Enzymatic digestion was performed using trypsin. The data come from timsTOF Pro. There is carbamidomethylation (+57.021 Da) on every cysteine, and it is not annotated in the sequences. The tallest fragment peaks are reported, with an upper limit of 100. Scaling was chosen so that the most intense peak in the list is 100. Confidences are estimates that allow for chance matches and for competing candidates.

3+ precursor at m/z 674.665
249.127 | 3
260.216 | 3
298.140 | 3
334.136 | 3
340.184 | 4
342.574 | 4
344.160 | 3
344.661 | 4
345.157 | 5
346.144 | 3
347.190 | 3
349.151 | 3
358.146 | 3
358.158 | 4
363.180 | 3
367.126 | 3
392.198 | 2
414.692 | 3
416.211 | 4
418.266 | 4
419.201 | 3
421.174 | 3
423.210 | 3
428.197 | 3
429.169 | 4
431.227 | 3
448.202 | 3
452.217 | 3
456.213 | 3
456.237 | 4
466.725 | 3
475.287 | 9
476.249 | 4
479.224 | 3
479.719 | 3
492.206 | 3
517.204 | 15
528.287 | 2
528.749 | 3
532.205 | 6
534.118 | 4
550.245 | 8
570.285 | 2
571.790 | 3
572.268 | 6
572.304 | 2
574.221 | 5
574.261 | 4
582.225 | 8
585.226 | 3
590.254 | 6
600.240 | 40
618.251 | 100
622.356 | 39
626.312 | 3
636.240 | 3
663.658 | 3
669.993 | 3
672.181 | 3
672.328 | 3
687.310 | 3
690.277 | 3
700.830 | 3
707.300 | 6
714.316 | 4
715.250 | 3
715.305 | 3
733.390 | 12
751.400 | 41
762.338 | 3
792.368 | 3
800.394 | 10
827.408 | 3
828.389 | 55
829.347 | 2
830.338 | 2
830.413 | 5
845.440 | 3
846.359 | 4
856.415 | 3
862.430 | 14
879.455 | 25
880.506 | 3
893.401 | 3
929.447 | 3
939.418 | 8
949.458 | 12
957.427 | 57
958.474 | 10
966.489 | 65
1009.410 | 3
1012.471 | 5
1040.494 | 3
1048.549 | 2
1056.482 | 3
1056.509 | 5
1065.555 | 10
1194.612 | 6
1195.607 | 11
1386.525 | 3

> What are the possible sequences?
- HTYDTPLEVSQEFGSAIK - 99%

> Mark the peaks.
340.184 = internal PLE | 349.151 = b6-H2O^2 | 358.158 = b6^2 | 414.692 = b7^2 | 418.266 = y4 | 421.174 = internal EFGS | 431.227 = y8-H2O^2 | 475.287 = y5 | 479.224 = b8^2 | 492.206 = internal SQEF | 517.204 = b4 | 528.749 = b9^2 | 572.268 = b10^2 | 590.254 = a5 | 600.240 = b5-H2O | 618.251 = b5 | 622.356 = y6 | 687.310 = a6 | 715.305 = b6 | 733.390 = y7-H2O | 751.400 = y7 | 800.394 = a7 | 828.389 = b7 | 862.430 = y8-NH3 | 879.455 = y8 | 929.447 = b17-H2O^2 | 939.418 = b8-H2O | 949.458 = y9-NH3 | 957.427 = b8 | 966.489 = y9 | 1056.509 = b9 | 1065.555 = y10 | 1194.612 = y11

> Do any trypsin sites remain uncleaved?
None were missed.

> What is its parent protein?
C3/C5 convertase (LOC116064868, A0A8C9YEC5, Sander lucioperca), residues 212 to 229.